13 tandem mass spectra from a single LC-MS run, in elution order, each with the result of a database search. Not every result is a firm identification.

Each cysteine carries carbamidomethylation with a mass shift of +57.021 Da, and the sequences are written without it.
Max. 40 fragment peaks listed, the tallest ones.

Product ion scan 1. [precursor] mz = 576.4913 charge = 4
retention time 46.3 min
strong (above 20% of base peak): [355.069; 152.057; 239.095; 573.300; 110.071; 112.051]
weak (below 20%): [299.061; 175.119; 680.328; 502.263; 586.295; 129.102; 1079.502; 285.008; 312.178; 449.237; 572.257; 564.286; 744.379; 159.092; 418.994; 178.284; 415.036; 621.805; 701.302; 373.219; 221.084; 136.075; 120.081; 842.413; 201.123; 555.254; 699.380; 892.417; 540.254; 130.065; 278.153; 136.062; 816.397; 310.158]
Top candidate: VEDNEDDDEDGEELLHHHR
Estimated confidence: very likely
Calculated monoisotopic mass: 2301.9370 Da
Error: -0.4 ppm
Explained intensity: 20%
Measured neutral mass: 2301.936 Da
Peak identities:
175.119 → y1
312.178 → y2
449.237 → y3
586.295 → y4
699.380 → y5
564.286 → y9 2+
621.805 → y10 2+
201.123 → a2
110.071 → Imm-H

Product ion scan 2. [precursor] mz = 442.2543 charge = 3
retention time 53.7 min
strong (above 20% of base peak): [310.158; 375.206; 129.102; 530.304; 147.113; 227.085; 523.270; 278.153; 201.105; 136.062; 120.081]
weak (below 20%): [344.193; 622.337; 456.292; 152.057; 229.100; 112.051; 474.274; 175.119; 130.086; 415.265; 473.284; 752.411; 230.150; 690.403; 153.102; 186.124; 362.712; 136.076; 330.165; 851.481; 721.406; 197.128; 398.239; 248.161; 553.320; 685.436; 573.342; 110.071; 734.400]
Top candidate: KTPAK(bio)VVPMK
Estimated confidence: very likely
Calculated monoisotopic mass: 1323.7407 Da
Error: +0.3 ppm
Explained intensity: 42%
Protein match: Nucleolin (Ncl, P09405)
Measured neutral mass: 1323.741 Da
Peak identities:
147.113 → y1
278.153 → y2
375.206 → y3
474.274 → y4
573.342 → y5
230.150 → b2
398.239 → b4
752.411 → b5
851.481 → b6
129.102 → y1-H2O
130.086 → y1-NH3
734.400 → b5-H2O
523.270 → int(PAK(bio))
553.320 → int(K(bio)VV)
622.337 → int(PAK(bio)V)
721.406 → int(PAK(bio)VV)

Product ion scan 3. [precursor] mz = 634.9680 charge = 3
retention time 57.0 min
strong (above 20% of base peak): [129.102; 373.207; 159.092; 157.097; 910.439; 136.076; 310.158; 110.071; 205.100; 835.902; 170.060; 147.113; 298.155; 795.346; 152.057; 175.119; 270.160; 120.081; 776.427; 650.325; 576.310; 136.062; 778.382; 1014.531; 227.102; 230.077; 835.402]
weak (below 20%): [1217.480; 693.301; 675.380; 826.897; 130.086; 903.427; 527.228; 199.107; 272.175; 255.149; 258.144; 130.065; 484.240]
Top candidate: TMDGK(bio)ETHTVNSLSR at M+1
Estimated confidence: toss-up
Measured neutral mass: 1901.882 Da (M+1 peak)
Peak identities:
175.119 → y1
576.310 → y5
675.380 → y6
776.427 → y7
1014.531 → y9
835.402 → y13 2+
205.100 → a2
110.071 → Imm-H
835.902 → y13 2+ isotope

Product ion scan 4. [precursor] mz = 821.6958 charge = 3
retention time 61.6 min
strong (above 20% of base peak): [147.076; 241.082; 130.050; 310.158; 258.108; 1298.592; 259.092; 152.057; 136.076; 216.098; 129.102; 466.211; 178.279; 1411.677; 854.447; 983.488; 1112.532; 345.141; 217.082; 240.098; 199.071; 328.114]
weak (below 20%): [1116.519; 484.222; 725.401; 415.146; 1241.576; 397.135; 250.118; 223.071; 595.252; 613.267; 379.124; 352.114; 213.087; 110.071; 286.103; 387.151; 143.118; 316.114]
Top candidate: KLEK(bio)EEEEGISQESSEEEQ
Estimated confidence: long shot
Lower-ranked matches: K(bio)LEKEEEEGISQESSEEEQ (long shot)
The site of the modification is ambiguous.
Measured neutral mass: 2462.066 Da
Peak identities, assuming the first:
147.076 → y1
725.401 → b4
854.447 → b5
983.488 → b6
1112.532 → b7
1241.576 → b8
1298.592 → b9
1411.677 → b10
130.050 → y1-NH3
258.108 → y2-H2O
259.092 → y2-NH3
387.151 → y3-H2O
199.071 → int(ES-H2O)
216.098 → int(SQ)
217.082 → int(ES)
316.114 → int(EEG)
345.141 → int(SQE)
466.211 → int(EK(bio)-H2O)
484.222 → int(EK(bio))
595.252 → int(EK(bio)E-H2O)
613.267 → int(EK(bio)E)

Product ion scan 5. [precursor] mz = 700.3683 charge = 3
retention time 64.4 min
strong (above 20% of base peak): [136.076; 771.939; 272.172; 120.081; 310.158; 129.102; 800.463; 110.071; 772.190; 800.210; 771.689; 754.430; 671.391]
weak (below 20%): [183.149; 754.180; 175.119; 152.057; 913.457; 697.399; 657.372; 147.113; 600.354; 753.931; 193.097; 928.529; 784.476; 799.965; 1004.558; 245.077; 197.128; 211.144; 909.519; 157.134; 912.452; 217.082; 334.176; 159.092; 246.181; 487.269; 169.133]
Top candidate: LHKEELSEEGYLAK(bio)VK
Estimated confidence: toss-up
Measured neutral mass: 2098.083 Da
Peak identities:
147.113 → y1
246.181 → y2
600.354 → y3
671.391 → y4
784.476 → y5
1004.558 → y7
129.102 → y1-H2O
334.176 → int(GYL)
110.071 → Imm-H
136.076 → Imm-Y

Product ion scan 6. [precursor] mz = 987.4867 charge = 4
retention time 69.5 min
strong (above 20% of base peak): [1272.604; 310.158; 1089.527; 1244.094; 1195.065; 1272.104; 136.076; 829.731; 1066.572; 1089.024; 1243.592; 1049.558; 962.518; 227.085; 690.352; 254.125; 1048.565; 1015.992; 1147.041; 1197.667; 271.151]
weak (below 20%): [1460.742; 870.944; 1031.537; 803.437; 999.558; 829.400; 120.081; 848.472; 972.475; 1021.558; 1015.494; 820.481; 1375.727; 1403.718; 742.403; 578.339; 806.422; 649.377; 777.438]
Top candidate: NRPPLAAGANSK(bio)GPPDFSSDEEREPTPVLGSGASVGR at M+1
Estimated confidence: very likely
Calculated monoisotopic mass: 3944.9075 Da
Explained intensity: 76%
Protein match: Lamina-associated polypeptide 2, isoforms alpha/zeta (Tmpo, Q61033)
Measured neutral mass: 3945.918 Da (M+1 peak)
Peak identities:
690.352 → y8
803.437 → y9
999.558 → y11
1197.667 → y13
806.422 → y16 2+
870.944 → y17 2+
1015.494 → y20 2+
1089.024 → y21 2+
1195.065 → y23 2+
1243.592 → y24 2+
829.400 → y24 3+
1272.104 → y25 2+
271.151 → b2
578.339 → b5
649.377 → b6
777.438 → b8
848.472 → b9
962.518 → b10
1049.558 → b11
1403.718 → b12
1460.742 → b13
254.125 → b2-NH3
1031.537 → b11-H2O
820.481 → a9
1021.558 → a11
1375.727 → a12
120.081 → Imm-F
829.731 → y24 3+ isotope
1015.992 → y20 2+ isotope
1089.527 → y21 2+ isotope
1244.094 → y24 2+ isotope
1272.604 → y25 2+ isotope

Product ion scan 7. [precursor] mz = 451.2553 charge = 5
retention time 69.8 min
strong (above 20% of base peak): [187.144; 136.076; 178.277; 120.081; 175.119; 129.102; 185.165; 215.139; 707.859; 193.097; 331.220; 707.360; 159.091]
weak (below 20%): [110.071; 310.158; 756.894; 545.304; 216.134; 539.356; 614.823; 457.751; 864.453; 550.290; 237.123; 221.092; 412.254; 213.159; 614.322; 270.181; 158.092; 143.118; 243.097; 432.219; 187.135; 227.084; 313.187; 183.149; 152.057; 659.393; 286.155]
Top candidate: TLVIPSKVWQGQAFHLDRR at M+1
Estimated confidence: near certain
Calculated monoisotopic mass: 2250.2386 Da
Explained intensity: 65%
Protein match: Inner nuclear membrane protein Man1 (Lemd3, Q9WU40)
Measured neutral mass: 2251.240 Da (M+1 peak)
Peak identities:
175.119 → y1
331.220 → y2
457.751 → y7 2+
550.290 → y9 2+
614.322 → y10 2+
707.360 → y11 2+
756.894 → y12 2+
864.453 → y14 2+
215.139 → b2
158.092 → y1-NH3
187.144 → a2
185.165 → int(LV-CO)
213.159 → int(LV)
216.134 → int(SK)
286.155 → int(VW)
313.187 → int(PSK)
412.254 → int(PSKV)
110.071 → Imm-H
120.081 → Imm-F
159.091 → Imm-W
614.823 → y10 2+ isotope
707.859 → y11 2+ isotope

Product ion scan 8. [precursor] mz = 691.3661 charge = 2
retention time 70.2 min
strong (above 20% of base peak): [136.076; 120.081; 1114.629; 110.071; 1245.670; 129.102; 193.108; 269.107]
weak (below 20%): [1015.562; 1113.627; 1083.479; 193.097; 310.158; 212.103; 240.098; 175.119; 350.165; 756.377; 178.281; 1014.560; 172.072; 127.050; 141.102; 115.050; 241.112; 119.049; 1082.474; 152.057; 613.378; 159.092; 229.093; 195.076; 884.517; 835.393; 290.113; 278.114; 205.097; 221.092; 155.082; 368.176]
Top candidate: HMVMQK(bio)LLR
Estimated confidence: toss-up
Measured neutral mass: 1380.718 Da
Peak identities:
175.119 → y1
1014.560 → y6
1113.627 → y7
269.107 → b2
368.176 → b3
350.165 → b3-H2O
241.112 → a2
110.071 → Imm-H

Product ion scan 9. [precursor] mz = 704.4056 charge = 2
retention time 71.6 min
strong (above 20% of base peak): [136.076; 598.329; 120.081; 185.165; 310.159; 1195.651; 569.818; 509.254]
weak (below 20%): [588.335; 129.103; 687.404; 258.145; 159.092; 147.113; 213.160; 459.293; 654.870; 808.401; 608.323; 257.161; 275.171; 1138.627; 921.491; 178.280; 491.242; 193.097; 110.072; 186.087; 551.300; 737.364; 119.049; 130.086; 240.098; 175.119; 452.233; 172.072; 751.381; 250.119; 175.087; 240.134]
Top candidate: VLGPK(bio)VEALQK
Estimated confidence: very likely
Calculated monoisotopic mass: 1406.7956 Da
Error: +0.8 ppm
Explained intensity: 55%
Protein match: Hepatoma-derived growth factor-related protein 2 (Hdgfl2, Q3UMU9)
Measured neutral mass: 1406.797 Da
Peak identities:
147.113 → y1
275.171 → y2
459.293 → y4
588.335 → y5
687.404 → y6
1138.627 → y8
569.818 → y8 2+
1195.651 → y9
598.329 → y9 2+
654.870 → y10 2+
213.160 → b2
129.103 → y1-H2O
130.086 → y1-NH3
257.161 → y2-H2O
258.145 → y2-NH3
185.165 → a2
452.233 → int(PK(bio))
509.254 → int(GPK(bio))
551.300 → int(PK(bio)V)
608.323 → int(GPK(bio)V)
751.381 → int(PK(bio)VEA)

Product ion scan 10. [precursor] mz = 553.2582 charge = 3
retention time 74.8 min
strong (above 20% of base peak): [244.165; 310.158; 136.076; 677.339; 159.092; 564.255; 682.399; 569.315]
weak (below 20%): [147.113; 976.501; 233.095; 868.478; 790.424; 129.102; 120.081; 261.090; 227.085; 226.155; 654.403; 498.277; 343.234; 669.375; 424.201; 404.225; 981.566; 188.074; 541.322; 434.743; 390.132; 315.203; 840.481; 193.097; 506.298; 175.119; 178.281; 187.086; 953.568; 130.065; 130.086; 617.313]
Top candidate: MEESFSSK(bio)YVPK
Estimated confidence: very likely
Calculated monoisotopic mass: 1656.7528 Da
Error: +0.0 ppm
Explained intensity: 40%
Protein match: Lamina-associated polypeptide 2, isoforms beta/delta/epsilon/gamma (Tmpo, Q61029)
Measured neutral mass: 1656.753 Da
Peak identities:
147.113 → y1
244.165 → y2
343.234 → y3
506.298 → y4
261.090 → b2
390.132 → b3
129.102 → y1-H2O
130.086 → y1-NH3
226.155 → y2-H2O
233.095 → a2
617.313 → int(K(bio)YV)
120.081 → Imm-F
136.076 → Imm-Y

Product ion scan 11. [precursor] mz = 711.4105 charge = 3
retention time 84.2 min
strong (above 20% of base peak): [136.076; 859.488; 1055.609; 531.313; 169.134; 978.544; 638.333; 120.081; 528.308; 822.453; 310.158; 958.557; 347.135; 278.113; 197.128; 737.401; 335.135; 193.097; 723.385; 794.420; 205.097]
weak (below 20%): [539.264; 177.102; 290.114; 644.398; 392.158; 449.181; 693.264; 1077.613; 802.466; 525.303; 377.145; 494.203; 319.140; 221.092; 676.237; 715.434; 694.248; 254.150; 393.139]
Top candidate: IAPSK(bio)VVGVPVGSALPSTVK
Estimated confidence: very likely
Calculated monoisotopic mass: 2131.2075 Da
Error: +1.0 ppm
Explained intensity: 61%
Protein match: YEATS domain-containing protein 2 (Yeats2, Q3TUF7)
Measured neutral mass: 2131.210 Da
Peak identities:
531.313 → y5
644.398 → y6
715.434 → y7
802.466 → y8
859.488 → y9
958.557 → y10
1055.609 → y11
528.308 → y11 2+
723.385 → b5
822.453 → b6
978.544 → b8
1077.613 → b9
169.134 → int(VP-CO)
197.128 → int(VP)
254.150 → int(GVP)
525.303 → int(PVGSAL)
539.264 → int(PSK(bio))
638.333 → int(PSK(bio)V)
737.401 → int(PSK(bio)VV)
794.420 → int(PSK(bio)VVG)

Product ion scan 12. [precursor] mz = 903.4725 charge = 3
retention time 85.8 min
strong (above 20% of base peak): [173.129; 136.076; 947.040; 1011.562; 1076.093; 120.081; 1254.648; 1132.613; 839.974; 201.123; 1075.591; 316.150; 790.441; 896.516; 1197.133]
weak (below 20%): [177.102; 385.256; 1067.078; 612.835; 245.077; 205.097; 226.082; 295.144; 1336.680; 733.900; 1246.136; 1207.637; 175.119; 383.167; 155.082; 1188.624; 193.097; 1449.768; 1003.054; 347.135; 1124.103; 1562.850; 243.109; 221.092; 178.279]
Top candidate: SLDENQETIVLLESK(bio)NQRPLR
Estimated confidence: very likely
Calculated monoisotopic mass: 2707.3963 Da
Error: -0.2 ppm
Explained intensity: 74%
Protein match: Nestin (Nes, Q6P5H2)
Measured neutral mass: 2707.396 Da
Peak identities:
175.119 → y1
385.256 → y3
612.835 → y8 2+
733.900 → y10 2+
790.441 → y11 2+
839.974 → y12 2+
896.516 → y13 2+
947.040 → y14 2+
1011.562 → y15 2+
1075.591 → y16 2+
1132.613 → y17 2+
1197.133 → y18 2+
1254.648 → y19 2+
201.123 → b2
316.150 → b3
1207.637 → y8-NH3
1336.680 → y9-NH3
1449.768 → y10-NH3
1562.850 → y11-NH3
1003.054 → y15-NH3 2+
1067.078 → y16-NH3 2+
1124.103 → y17-NH3 2+
1188.624 → y18-NH3 2+
1246.136 → y19-NH3 2+
173.129 → a2
243.109 → int(NQ)
245.077 → int(DE)
1076.093 → y16 2+ isotope

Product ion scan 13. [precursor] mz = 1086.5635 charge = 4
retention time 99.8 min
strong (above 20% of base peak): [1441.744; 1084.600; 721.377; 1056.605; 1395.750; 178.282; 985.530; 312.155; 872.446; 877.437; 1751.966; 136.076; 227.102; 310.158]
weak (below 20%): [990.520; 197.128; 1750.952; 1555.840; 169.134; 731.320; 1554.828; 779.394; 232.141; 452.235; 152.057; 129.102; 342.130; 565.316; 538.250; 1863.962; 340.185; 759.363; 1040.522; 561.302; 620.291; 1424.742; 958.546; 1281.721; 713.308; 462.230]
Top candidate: SSTRTPELIVPVDPELQPSTSTEQPVIPK(bio)LTSQVTEGR
Estimated confidence: toss-up
Measured neutral mass: 4342.225 Da
Peak identities:
232.141 → y2
462.230 → y4
561.302 → y5
877.437 → y8
990.520 → y9
1441.744 → y11
721.377 → y11 2+
1554.828 → y12
1750.952 → y14
759.363 → b7
872.446 → b8
985.530 → b9
1084.600 → b10
1395.750 → b13
1056.605 → a10
169.134 → int(VP-CO)
197.128 → int(VP)
227.102 → int(PE)
312.155 → int(PVD)
340.185 → int(PEL)
342.130 → int(DPE)
452.235 → int(PK(bio))
538.250 → int(PVDPE)
565.316 → int(IPK(bio))
1555.840 → y12 isotope
1751.966 → y14 isotope

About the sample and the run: The sample material stems from Mus musculus. Nuclei isolated, lysed in urea, trypsin digested, biotinylated peptides enriched with anti-biotin antibody (BioSITe), C18 desalted; nanoLC-MS/MS on Orbitrap Fusion Lumos, 95 min gradient, HCD. For digestion, trypsin was used. The fragments were produced by HCD.